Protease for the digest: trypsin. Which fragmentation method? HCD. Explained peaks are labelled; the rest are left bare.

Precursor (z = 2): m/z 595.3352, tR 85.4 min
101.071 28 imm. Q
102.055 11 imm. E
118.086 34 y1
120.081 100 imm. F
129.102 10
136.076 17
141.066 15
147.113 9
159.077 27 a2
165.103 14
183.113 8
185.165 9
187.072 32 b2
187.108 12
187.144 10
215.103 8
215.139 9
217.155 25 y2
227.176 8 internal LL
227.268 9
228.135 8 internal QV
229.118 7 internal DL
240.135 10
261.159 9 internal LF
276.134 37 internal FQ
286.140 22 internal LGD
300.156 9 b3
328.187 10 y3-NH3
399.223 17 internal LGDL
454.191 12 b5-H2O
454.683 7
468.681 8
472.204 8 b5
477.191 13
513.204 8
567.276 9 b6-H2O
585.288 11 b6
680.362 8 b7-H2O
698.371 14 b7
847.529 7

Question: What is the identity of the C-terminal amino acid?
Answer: V (valine).

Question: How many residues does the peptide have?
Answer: 11 residues.

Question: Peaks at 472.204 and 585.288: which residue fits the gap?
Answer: The residue mass of leucine or isoleucine (L/I) is 113.084, which matches the gap of 113.084.

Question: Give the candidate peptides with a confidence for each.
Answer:
* GELGDLLFQVV, probability 90%

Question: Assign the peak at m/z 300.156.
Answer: You are looking at b3 at m/z 300.156, which corresponds to the first 3 residues (GEL), charge 1+.